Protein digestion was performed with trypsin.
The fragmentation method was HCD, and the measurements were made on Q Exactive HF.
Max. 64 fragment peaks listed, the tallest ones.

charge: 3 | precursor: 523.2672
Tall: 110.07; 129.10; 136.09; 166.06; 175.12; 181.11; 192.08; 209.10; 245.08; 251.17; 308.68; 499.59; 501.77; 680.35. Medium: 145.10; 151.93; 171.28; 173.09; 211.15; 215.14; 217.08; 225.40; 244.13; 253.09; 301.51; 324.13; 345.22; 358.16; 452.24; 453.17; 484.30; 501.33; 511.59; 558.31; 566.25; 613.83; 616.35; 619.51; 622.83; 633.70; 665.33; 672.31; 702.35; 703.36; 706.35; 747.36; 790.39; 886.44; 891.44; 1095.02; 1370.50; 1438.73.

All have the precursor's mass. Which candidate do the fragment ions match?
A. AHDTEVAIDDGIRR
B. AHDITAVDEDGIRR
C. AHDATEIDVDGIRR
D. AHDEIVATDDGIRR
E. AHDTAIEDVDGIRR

D
Compare the matched b and y ions: 9 for A, 9 for B, 9 for C, 15 for D and 9 for E.

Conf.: near certain, 99%
Explained peaks: 209.10 b2 | 251.17 y4^2 | 680.35 y12^2 | 110.07 immonium H | 175.12 y1 | 499.59 y13^3 | 181.11 a2 | 245.08 internal DE | 308.68 y5^2 | 501.77 y9^2 | 358.16 internal DEI | 253.09 internal HD | 622.83 y11^2 | 217.08 internal TD | 558.31 y10^2 | 324.13 b3 | 886.44 y8-17 | 616.35 y5 | 145.10 internal AT-28 | 501.33 y4 | 452.24 y8^2 | 484.30 y4-17 | 453.17 b4 | 566.25 b5 | 173.09 internal AT | 665.33 b6 | 613.83 y11-18^2